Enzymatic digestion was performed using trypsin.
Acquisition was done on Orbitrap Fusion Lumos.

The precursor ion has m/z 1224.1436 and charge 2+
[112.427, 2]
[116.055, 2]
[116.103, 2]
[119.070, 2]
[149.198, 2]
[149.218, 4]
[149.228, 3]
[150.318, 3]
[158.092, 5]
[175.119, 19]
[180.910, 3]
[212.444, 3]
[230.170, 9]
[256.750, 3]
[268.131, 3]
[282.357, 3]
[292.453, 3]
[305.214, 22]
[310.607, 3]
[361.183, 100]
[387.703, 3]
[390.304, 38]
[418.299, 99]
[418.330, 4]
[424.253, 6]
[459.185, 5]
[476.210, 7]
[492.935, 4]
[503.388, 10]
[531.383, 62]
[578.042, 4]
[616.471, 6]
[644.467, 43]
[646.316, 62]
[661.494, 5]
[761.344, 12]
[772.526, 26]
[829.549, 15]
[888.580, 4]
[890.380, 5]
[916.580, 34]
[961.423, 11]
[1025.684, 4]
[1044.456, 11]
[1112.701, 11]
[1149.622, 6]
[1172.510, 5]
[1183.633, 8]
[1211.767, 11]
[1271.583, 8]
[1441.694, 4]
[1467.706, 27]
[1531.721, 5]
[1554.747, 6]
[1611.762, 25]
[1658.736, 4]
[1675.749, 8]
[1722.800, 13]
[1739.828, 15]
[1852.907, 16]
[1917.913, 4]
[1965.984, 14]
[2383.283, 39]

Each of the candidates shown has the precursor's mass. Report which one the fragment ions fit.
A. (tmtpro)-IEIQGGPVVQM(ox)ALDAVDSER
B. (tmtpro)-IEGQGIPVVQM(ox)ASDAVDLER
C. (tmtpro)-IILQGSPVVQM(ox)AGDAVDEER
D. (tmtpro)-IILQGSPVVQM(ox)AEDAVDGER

Option D, (tmtpro)-IILQGSPVVQM(ox)AEDAVDGER. A count of matched b and y ions gives 2 for A, 2 for B, 13 for C and 16 for D.

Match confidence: 0.99
Peak assignments: [(158.09, "y1-NH3"), (175.12, "y1"), (305.21, "whole tag"), (361.18, "y3"), (390.30, "a1"), (418.30, "b1"), (424.25, "internal-PVVQ"), (459.19, "y4-NH3"), (476.21, "y4"), (503.39, "a2"), (531.38, "b2"), (616.47, "a3"), (644.47, "b3"), (646.32, "y6"), (761.34, "y7"), (772.53, "b4"), (829.55, "b5"), (888.58, "a6"), (890.38, "y8"), (916.58, "b6"), (961.42, "y9"), (1044.46, "y10-CH4SO"), (1112.70, "b8"), (1211.77, "b9"), (1271.58, "y12-CH4SO"), (1467.71, "y14-CH4SO"), (1554.75, "y15-CH4SO"), (1611.76, "y16-CH4SO"), (1658.74, "y16-NH3"), (1675.75, "y16"), (1739.83, "y17-CH4SO"), (1852.91, "y18-CH4SO"), (1965.98, "y19-CH4SO")]